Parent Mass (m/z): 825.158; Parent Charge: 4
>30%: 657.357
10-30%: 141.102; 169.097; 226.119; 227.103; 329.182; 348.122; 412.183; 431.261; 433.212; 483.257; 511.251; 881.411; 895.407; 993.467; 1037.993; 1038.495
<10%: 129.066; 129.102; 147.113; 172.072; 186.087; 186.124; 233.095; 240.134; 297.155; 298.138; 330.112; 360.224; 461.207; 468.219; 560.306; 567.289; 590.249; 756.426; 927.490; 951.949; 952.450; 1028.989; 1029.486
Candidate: MTDIEKYSAELQNHEITAPAGAGNVPEANVK (0.99)
Mods: none
Monoisotopic mass: 3296.5983 Da
Bonds covered: 15 of 30
Protein's organism: Treponema denticola
Order not fixed by the main ion series: M1-T2, K6-Y7, S8-E15, T17-A18, P19-A22, G23-N24, N29-V30
Peak identities:
129.066 int. AG
129.102 y(1)-H2O
141.102 int. AP-CO
147.113 y(1)
169.097 int. AP
172.072 int. GN
186.087 int. AN
226.119 int. PAG
227.103 int. PE
233.095 b(2)
240.134 int. APA
297.155 int. APAG
298.138 int. PEA
329.182 y(6)++
330.112 b(3)-H2O
348.122 b(3)
360.224 y(3)
412.183 int. PEAN
431.261 y(4)
433.212 a(4)
461.207 b(4)
468.219 int. PAGAGN
511.251 int. PEANV
560.306 y(5)
590.249 b(5)
657.357 y(6)
756.426 y(7)
881.411 b(7)
895.407 b(15)++
927.490 y(9)
951.949 b(16)++
952.450 b(16)++ M+1
993.467 b(17)-H2O++
1028.989 b(18)-H2O++
1029.486 b(18)-NH3++
1037.993 b(18)++
1038.495 b(18)++ M+1

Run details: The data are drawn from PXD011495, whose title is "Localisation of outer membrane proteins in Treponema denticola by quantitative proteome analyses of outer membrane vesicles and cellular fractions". Species of origin: Treponema denticola ATCC 35405. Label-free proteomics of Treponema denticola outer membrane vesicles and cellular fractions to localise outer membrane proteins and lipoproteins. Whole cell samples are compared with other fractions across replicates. Sample conditions: strain: ATCC 35405. The peptides result from digestion with trypsin. Instrument = Q Exactive.